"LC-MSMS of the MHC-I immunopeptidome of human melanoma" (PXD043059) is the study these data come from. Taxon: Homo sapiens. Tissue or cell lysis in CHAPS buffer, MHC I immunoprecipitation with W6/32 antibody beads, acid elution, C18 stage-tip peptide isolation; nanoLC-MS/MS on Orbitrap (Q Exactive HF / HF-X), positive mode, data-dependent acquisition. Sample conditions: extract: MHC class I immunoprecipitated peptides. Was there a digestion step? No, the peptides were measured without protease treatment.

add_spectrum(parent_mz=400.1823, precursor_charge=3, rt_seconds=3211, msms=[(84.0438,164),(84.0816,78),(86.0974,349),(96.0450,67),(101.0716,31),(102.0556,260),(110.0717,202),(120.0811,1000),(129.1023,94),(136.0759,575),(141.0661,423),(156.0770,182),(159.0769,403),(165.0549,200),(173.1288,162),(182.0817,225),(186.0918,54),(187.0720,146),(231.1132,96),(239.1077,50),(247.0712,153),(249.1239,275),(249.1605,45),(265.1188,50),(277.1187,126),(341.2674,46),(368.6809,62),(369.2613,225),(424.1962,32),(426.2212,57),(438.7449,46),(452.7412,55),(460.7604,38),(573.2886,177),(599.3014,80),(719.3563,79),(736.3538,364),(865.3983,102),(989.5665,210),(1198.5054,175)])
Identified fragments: y1 +H 156.0770, y3 +RN 426.2212, y4 +F 573.2886, y5 +Y 736.3538, y5++ 368.6809, y6 +E 865.3983, b2 +GE 187.0720, y6-H2O++ 424.1962, a2 159.0769, int(EF-CO) 249.1239, int(EF) 277.1187, imm(E-H2O) 84.0438, imm(E) 102.0556, imm(H) 110.0717, imm(F) 120.0811, imm(Y) 136.0759
Plausible peptides: {"GEFEYFRNH": "99%"}
Mods: none | Theoretical neutral mass: 1197.5203 Da | Mass error: +4.0 ppm | Matched intensity: 58% | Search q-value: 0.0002 | Protein match: V-type proton ATPase subunit d 2 (ATP6V0D2, Q8N8Y2) | Taxon: Homo sapiens | Measured neutral mass: 1197.525 Da | Stretches of unproven order: G1-E2, R7-N8